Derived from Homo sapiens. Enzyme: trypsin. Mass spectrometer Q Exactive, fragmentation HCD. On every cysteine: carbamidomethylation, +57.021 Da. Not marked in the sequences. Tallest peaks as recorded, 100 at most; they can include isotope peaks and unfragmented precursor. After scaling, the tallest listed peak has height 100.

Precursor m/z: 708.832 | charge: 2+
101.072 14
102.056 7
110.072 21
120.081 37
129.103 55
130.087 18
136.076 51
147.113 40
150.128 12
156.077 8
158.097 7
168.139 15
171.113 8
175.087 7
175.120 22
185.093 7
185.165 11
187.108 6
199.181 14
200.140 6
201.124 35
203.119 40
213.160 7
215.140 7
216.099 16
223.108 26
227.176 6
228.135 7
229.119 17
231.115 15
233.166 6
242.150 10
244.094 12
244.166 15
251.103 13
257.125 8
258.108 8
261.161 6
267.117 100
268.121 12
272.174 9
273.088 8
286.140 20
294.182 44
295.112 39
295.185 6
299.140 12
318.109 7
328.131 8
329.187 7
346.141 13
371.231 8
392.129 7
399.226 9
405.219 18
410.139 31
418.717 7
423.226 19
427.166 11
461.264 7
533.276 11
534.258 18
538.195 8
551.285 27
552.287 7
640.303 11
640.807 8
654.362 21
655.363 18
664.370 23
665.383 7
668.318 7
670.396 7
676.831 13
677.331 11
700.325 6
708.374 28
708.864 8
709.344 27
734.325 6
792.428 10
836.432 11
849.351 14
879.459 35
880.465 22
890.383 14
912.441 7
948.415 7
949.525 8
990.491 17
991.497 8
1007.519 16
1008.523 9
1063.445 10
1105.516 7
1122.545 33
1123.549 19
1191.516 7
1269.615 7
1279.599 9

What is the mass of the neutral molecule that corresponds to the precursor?
First m/z − 1.00728, then × 2: 1415.649 Da.

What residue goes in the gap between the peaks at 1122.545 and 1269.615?
Taking the difference yields 147.070, in agreement with phenylalanine (F), residue mass 147.068.

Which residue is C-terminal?
It is lysine (K).

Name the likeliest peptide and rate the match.
M(+15.99)FDQSQIQEFK
Estimated confidence: 0.99

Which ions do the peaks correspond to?
267.12 a2, 129.10 y1-H2O, 294.18 y2, 147.11 y1, 295.11 b2, 120.08 imm. F, 879.46 y7, 1122.55 y9, 410.14 b3, 551.29 y4, 664.37 y5, 880.47 y7 M+1, 1123.55 y9 M+1, 423.23 y3, 405.22 y3-H2O, 130.09 y1-NH3, 534.26 y4-NH3, 990.49 y8-NH3, 1007.52 y8, 216.10 QS internal, 231.12 b2-CH4SO, 101.07 imm. Q, 849.35 b7-NH3, 676.83 precursor-CH4SO++, 346.14 b3-CH4SO, 244.09 DQ internal, 268.12 a2 M+1, 677.33 precursor-CH4SO++ M+1, 533.28 y4-H2O, 242.15 QI internal, 792.43 y6, 1008.52 y8 M+1, 258.11 QE internal, 538.20 b4, 991.50 y8-NH3 M+1, 102.06 imm. E, 392.13 b3-H2O, 552.29 y4 M+1, 1269.62 y10, 1105.52 y9-NH3, 295.19 y2 M+1

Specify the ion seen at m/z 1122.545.
The ion observed at m/z 1122.545 is y9. It represents the last 9 residues (DQSQIQEFK), charge 1+.

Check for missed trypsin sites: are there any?
There are none.

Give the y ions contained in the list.
y1, y2, y3, y4, y5, y6, y7, y8, y9 and y10.

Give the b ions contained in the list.
b2, b3 and b4.